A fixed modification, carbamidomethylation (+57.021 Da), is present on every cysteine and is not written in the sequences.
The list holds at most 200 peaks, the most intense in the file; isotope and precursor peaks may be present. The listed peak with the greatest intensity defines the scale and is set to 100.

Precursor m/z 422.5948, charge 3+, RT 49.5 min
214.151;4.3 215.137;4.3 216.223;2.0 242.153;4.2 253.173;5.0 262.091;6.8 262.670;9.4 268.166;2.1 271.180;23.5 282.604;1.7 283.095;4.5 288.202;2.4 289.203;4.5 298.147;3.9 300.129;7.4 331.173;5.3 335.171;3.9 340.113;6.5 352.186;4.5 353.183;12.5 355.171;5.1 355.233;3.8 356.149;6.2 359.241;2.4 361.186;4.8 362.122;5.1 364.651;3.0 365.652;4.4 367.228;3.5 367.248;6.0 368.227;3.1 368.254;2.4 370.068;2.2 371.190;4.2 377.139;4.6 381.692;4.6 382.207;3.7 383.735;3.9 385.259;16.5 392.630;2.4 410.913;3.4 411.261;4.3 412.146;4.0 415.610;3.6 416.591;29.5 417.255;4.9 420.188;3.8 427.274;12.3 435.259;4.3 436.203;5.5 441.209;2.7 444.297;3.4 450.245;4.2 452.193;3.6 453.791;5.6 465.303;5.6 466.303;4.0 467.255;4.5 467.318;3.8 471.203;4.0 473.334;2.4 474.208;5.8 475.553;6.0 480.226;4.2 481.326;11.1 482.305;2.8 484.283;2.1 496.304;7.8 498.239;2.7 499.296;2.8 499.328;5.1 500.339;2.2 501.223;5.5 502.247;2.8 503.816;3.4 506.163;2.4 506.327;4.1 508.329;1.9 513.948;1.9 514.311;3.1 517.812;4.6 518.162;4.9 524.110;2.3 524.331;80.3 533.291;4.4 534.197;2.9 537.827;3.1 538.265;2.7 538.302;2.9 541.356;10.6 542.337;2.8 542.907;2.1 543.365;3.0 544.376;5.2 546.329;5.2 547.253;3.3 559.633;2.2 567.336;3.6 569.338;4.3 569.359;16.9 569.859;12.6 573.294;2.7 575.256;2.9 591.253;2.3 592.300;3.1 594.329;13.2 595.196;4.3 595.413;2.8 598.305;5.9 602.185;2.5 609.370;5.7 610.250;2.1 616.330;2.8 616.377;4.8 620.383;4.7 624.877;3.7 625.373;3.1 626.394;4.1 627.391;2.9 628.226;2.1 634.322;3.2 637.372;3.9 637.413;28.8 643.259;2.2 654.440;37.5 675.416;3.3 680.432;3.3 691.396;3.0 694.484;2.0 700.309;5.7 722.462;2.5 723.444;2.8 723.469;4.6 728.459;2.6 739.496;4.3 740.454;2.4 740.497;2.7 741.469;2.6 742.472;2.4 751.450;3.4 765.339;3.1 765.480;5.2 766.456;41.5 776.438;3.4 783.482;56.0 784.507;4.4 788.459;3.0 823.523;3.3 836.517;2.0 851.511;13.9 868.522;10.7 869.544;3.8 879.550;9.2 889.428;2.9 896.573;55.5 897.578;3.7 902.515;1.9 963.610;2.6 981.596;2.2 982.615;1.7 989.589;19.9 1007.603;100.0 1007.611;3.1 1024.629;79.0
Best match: QIQLEIPLRR - 50% / QIQIELPLRR - 50%
Leucine and isoleucine cannot be told apart here.
Measured neutral mass: 1264.763 Da
Peak identities under the best match: 1007.603 -> y8-NH3+ | 524.331 -> y4-NH3+ | 1024.629 -> y8+ | 783.482 -> y6+ | 896.573 -> y7+ | 766.456 -> y6-NH3+ | 654.440 -> y5+ | 416.591 -> parent-H2O+++ | 637.413 -> y5-NH3+ | 271.180 -> y4++ | 569.359 -> y9++ | 594.329 -> b5-H2O+ | 569.859 -> y9++ isotope | 353.183 -> b3-NH3+ | 427.274 -> y3-NH3+ | 541.356 -> y4+ | 262.670 -> y4-NH3++ | 879.550 -> y7-NH3+ | 546.329 -> b9++ | 765.480 -> y6-H2O+ | 214.151 -> a2+ | 371.190 -> internal QLE | 242.153 -> b2+ | 383.735 -> y6-NH3++ | 355.233 -> internal IQL | 897.578 -> y7+ isotope | 503.816 -> y8-H2O++ | 444.297 -> y3+ | 537.827 -> b9-NH3++

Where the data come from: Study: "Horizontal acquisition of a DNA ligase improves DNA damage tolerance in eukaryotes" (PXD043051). Biological source: Adineta vaga. Experimental condition: material: whole animal soluble protein extract. Digestion enzyme: trypsin. Measured on timsTOF Pro.